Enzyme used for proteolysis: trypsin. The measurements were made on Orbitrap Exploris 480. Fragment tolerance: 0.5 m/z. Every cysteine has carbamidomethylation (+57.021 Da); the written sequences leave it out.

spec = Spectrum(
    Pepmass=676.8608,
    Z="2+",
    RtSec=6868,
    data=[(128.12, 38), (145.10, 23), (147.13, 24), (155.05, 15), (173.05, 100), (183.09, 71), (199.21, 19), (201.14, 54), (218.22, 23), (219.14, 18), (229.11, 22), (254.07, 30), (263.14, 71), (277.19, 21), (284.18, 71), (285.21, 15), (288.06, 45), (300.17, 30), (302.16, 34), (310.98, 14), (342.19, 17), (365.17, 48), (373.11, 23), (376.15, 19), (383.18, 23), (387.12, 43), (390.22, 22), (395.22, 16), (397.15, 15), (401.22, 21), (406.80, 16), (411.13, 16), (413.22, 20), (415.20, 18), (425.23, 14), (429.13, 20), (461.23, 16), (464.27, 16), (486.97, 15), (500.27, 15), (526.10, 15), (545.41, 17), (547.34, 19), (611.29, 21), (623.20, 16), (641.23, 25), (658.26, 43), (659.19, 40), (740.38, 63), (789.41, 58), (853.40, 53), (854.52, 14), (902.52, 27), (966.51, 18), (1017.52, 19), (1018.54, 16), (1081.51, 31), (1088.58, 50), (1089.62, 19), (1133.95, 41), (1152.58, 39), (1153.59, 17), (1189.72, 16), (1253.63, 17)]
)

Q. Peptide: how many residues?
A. Residue count: 12.

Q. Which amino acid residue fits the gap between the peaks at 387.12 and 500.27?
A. The gap is 113.15, which matches leucine or isoleucine (L/I), residue mass 113.08.

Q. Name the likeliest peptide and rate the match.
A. VTADLIEM[Oxidation]VFAK
Match probability: 0.99

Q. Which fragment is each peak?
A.
- y1, 147.13
- a2, 173.05
- b2-H2O, 183.09
- b2, 201.14
- y2, 218.22
- b3-H2O, 254.07
- y3, 365.17
- b4, 387.12
- y4, 464.27
- b5, 500.27
- y5, 611.29
- y6, 740.38
- y7, 853.40
- y7 M+1, 854.52
- y8, 966.51
- y9, 1081.51
- y10, 1152.58
- y10 M+1, 1153.59
- y11, 1253.63

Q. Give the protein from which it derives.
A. Phosphoenolpyruvate carboxylase (ppc2, A0A3Q7HGM6), residues 818 to 829.

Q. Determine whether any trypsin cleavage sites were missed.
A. The peptide contains none.